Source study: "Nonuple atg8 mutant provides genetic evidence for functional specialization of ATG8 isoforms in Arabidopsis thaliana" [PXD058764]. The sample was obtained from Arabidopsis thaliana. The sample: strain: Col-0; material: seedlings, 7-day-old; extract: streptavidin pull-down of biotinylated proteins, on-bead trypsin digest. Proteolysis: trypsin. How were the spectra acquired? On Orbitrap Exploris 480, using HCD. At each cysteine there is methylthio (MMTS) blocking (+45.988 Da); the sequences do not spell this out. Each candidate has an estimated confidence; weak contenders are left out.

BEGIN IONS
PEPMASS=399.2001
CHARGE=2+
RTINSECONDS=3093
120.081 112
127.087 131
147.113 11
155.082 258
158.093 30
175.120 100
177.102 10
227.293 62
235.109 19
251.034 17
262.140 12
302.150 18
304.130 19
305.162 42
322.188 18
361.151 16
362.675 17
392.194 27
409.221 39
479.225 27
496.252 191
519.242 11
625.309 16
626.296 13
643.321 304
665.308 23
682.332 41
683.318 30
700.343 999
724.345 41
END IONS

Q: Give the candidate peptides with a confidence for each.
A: PGFSSFR
P(correct): 0.99

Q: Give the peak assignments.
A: F immonium at 120.081, a2 at 127.087, b2 at 155.082, y1-NH3 at 158.093, y1 at 175.120, int. FS at 235.109, b3 at 302.150, y2-NH3 at 305.162, y2 at 322.188, y3-NH3 at 392.194, y3 at 409.221, y4-NH3 at 479.225, y4 at 496.252, y5-H2O at 625.309, y5-NH3 at 626.296, y5 at 643.321, y6-H2O at 682.332, y6-NH3 at 683.318, y6 at 700.343

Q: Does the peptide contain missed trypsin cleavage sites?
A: None were missed.

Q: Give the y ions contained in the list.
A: y1, y2, y3, y4, y5 and y6.